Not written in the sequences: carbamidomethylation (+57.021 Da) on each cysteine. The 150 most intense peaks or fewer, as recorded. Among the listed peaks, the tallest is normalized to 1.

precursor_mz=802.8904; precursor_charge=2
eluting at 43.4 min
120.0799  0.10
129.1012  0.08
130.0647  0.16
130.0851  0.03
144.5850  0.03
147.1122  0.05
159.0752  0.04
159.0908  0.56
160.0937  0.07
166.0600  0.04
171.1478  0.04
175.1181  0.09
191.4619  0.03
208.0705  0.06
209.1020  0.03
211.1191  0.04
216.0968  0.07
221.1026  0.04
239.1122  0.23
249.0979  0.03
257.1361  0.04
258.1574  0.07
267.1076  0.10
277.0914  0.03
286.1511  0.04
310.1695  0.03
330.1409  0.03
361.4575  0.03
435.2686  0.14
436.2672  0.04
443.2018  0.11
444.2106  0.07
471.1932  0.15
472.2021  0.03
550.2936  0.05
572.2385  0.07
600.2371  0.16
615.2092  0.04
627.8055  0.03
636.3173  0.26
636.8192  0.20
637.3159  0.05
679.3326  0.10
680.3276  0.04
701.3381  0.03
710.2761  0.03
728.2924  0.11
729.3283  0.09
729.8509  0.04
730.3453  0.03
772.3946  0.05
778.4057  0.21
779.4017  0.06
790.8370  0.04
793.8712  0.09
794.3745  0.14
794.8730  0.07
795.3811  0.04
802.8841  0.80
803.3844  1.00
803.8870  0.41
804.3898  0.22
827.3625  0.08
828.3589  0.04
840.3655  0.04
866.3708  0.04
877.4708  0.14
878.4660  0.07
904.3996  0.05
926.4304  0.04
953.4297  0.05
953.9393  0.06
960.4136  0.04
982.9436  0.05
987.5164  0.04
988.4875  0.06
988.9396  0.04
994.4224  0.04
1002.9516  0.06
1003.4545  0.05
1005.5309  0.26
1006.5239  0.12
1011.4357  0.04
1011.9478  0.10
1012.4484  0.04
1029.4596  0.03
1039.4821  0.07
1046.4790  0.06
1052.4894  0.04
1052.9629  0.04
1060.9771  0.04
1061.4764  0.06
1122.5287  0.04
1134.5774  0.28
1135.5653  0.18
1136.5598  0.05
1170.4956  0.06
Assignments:
mz,ion
175.1181,y1
435.2686,y3
550.2936,y4
679.3326,y5
778.4057,y6
877.4708,y7
1005.5309,y8
1134.5774,y9
636.3173,y10^2+
471.1932,b4
600.2371,b5
728.2924,b6
827.3625,b7
926.4304,b8
1170.4956,b10
987.5164,y8-H2O
627.8055,y10-NH3^2+
710.2761,b6-H2O
443.2018,a4
572.2385,a5
793.8712,prec-H2O^2+
794.3745,prec-NH3^2+
802.8841,prec^2+
239.1122,internal EH-CO
249.0979,internal EH-H2O
267.1076,internal EH
120.0799,F immonium
636.8192,y10^2+ isotope
637.3159,y10^2+ 2nd isotope
794.8730,prec-NH3^2+ isotope
795.3811,prec-NH3^2+ 2nd isotope
803.3844,prec^2+ isotope
803.8870,prec^2+ 2nd isotope
804.3898,prec^2+ 3rd isotope
828.3589,b7 isotope
Sequence: FGEHEQVVEDFLR
Match confidence: 99%
Not ruled out: none
Modifications: none; Calculated mass: 1603.7631 Da; Intensity explained: 61%; From protein: NUP160 middle TPR domain-containing protein (npp-6, Q8T8M4); Measured neutral mass: 1603.766 Da; Order taken from the database: F1-E3, F11-L12

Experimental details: Sample species: Caenorhabditis elegans. Embryo extracts incubated with GFP-Trap beads, washed, boiled in SDS buffer, SDS-PAGE and in-gel digestion; nanoLC (C18, 73-min gradient) on Orbitrap Exploris 480 with FAIMS Pro (CV -45/-65), DDA, label-free quantification. Recorded for this sample: material: embryos; treatment: heat stress (26 °C); extract: GFP-Trap immunoprecipitation. Cleaved with trypsin. Peptides were fragmented with HCD and the spectra were recorded on Orbitrap Exploris 480.